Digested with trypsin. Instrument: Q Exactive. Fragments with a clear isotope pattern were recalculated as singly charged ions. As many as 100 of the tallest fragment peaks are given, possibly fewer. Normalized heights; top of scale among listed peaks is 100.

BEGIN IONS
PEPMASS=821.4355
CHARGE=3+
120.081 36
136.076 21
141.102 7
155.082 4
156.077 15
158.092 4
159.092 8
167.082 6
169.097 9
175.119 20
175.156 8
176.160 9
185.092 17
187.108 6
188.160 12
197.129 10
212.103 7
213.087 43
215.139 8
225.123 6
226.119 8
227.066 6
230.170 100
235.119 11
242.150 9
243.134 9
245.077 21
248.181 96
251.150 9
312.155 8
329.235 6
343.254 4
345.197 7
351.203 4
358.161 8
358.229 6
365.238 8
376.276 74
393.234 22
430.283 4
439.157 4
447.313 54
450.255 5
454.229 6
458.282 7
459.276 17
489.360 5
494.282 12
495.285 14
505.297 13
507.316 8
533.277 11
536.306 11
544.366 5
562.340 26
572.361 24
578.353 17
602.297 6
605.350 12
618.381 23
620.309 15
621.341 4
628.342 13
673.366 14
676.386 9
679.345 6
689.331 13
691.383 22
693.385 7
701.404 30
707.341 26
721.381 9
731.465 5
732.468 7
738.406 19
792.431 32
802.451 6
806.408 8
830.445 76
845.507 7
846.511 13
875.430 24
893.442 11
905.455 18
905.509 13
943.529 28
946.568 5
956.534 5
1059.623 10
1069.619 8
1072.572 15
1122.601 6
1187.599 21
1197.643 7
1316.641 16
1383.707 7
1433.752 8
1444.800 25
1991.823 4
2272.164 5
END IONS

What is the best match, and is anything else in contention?
[TMT6plex]-TQIEELEDELQLTEDAK[TMT6plex], 0.99

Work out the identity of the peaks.
- 230.17: tag ion
- 358.16: int. LED
- 376.28: y1
- 430.28: y2-NH3
- 447.31: y2
- 459.28: b2
- 544.37: a3
- 562.34: y3
- 572.36: b3
- 673.37: y4-H2O
- 691.38: y4
- 701.40: b4
- 792.43: y5
- 802.45: a5
- 830.45: b5
- 905.51: y6
- 943.53: b6
- 1072.57: b7
- 1187.60: b8
- 1316.64: b9

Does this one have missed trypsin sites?
There are none.

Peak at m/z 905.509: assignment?
The ion at m/z 905.509 is y6, corresponding to the last 6 residues (LTEDAK), charge 1+.

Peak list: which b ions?
b2, b3, b4, b5, b6, b7, b8 and b9.

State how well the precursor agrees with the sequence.
The error is +0.2 ppm, given a calculated m/z of 821.4353.